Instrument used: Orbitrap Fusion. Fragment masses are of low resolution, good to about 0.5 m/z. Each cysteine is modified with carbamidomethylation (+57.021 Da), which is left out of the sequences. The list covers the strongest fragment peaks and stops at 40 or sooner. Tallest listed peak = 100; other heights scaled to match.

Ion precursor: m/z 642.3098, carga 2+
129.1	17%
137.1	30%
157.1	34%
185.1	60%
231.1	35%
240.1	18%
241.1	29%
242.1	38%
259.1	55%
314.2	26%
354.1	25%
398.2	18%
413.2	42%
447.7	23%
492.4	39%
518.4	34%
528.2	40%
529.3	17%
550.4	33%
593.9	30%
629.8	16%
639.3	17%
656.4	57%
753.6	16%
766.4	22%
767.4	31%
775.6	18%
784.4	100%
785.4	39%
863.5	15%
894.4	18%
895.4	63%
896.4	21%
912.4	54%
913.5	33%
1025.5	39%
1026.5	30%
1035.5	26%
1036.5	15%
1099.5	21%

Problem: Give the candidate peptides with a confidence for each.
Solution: {"EELQQQDVER[Label:13C(6)15N(4)]": "very high"}

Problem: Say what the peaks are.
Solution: 185.1 is y1, 314.2 is y2, 413.2 is y3, 528.2 is y4, 656.4 is y5, 784.4 is y6, 912.4 is y7, 1025.5 is y8, 259.1 is b2, 1099.5 is b9, 639.3 is y5-NH3, 766.4 is y6-H2O, 894.4 is y7-H2O, 241.1 is b2-H2O, 354.1 is b3-H2O, 231.1 is a2, 529.3 is y4 isotope, 785.4 is y6 isotope, 913.5 is y7 isotope, 1026.5 is y8 isotope